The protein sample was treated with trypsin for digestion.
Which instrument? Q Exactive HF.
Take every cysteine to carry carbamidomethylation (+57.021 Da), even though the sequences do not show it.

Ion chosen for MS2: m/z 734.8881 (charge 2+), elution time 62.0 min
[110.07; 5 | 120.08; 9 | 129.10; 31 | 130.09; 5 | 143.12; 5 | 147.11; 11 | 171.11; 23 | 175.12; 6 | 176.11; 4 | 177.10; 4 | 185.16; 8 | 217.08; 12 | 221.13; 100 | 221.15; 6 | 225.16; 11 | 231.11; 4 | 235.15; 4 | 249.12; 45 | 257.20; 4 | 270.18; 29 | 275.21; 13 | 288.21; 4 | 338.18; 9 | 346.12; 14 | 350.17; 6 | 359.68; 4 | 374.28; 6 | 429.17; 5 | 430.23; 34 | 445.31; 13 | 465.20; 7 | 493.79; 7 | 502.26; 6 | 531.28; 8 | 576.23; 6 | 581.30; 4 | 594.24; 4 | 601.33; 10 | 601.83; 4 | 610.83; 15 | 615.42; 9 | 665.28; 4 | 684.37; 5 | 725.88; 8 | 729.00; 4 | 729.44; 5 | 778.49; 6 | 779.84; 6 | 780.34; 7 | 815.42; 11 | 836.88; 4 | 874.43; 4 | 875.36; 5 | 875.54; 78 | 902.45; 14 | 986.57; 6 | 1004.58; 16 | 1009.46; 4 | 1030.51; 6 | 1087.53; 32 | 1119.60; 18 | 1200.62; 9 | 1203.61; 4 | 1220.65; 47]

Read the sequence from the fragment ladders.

The precursor appears at m/z 734.8881 with charge 2+; its neutral mass is 1467.762 Da.

y series, reading in from the C-terminus, initial value water plus a proton (19.018):
y1 147.11: +128.09 = K
y2 275.21: +128.10 = K
y3 374.28: +99.07 = V
y4 445.31: +71.03 = A
y6 615.42: +170.11 = possibly A + V, or G + L/I (order not shown)
y7 778.49: +163.07 = Y
y8 875.54: +97.05 = P
y9 1004.58: +129.04 = E
y10 1119.60: +115.02 = D
y11 1220.65: +101.05 = T
From the last y ion to the whole peptide (MH+): 248.12 = possibly F + T (order not shown)

b fragments, read from the N-terminus, starting with one proton (1.007):
b2 249.12: +248.11 = possibly F + T (order not shown)
b3 350.17: +101.05 = T
b4 465.20: +115.03 = D
b5 594.24: +129.04 = E

Together the steps give <gap 248.11>TDEPY<gap 170.11>AVKK, with each open stretch written as its mass.

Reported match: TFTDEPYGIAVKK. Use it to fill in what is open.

The gap of 248.11 is TF, calculated 248.116.
The gap of 170.11 is GI, calculated 170.106.
Total: 1467.761 Da calculated, 1467.762 Da from the precursor.

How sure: very strong
Fragment matches: 120.08: imm F, 129.10: y1-H2O, 130.09: y1-NH3, 147.11: y1, 217.08: internal-TD, 221.13: a2, 231.11: b2-H2O, 249.12: b2, 257.20: y2-H2O, 275.21: y2, 346.12: internal-TDE, 350.17: b3, 374.28: y3, 445.31: y4, 465.20: b4, 493.79: y9-H2O++, 502.26: internal-PYGIA, 576.23: b5-H2O, 594.24: b5, 601.33: internal-PYGIAV, 601.83: y11-H2O++, 610.83: y11++, 615.42: y6, 684.37: y12++, 725.88: parent-H2O++, 778.49: y7, 875.54: y8, 986.57: y9-H2O, 1004.58: y9, 1119.60: y10, 1220.65: y11
Probably mixed in: VAVIGQSGNLTPADK (2+, m/z 735.40): 171.11: b2, 270.18: b3, 430.23: y4, 531.28: y5, 815.42: y8, 902.45: y9, 1030.51: y10, 1087.53: y11, 1200.62: y12